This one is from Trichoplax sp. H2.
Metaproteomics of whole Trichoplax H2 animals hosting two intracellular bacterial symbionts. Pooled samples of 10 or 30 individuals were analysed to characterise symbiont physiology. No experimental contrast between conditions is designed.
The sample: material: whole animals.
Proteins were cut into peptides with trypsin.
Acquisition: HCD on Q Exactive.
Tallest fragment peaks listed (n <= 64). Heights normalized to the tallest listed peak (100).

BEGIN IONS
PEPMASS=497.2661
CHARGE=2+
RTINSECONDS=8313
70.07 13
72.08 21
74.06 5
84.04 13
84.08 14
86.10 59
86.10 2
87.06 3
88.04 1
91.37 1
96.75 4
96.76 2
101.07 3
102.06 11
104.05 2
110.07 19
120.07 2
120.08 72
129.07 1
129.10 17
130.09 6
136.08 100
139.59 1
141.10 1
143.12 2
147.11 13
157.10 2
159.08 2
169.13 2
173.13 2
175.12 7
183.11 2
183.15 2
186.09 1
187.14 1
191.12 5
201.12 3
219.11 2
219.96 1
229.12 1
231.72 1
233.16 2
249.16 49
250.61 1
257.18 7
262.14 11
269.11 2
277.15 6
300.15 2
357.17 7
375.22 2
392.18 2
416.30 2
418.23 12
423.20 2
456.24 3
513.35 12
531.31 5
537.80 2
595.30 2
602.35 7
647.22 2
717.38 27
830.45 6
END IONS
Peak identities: 136.08 -> immonium Y, 86.10 -> immonium L/I, 249.16 -> a2, 717.38 -> y7, 72.08 -> immonium V, 129.10 -> y1-18, 84.08 -> immonium K-17, 147.11 -> y1, 418.23 -> y4, 262.14 -> y2, 602.35 -> y6, 357.17 -> int(DAIG), 277.15 -> b2, 830.45 -> y8, 130.09 -> y1-17, 531.31 -> y5, 201.12 -> int(LD-28), 300.15 -> int(LDA), 392.18 -> b3, 157.10 -> int(GV), 88.04 -> immonium D, 229.12 -> int(LD)
Suggested sequence: YLDAIGVDK
Match confidence: very high
Modified residues: none | Molecular formula: C45H72N10O15 | Calculated monoisotopic mass: 992.5179 Da | Precursor mass error: -0.2 ppm | Explained intensity: 63% | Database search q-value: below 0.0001 | Order not shown by the fragments: G6-V7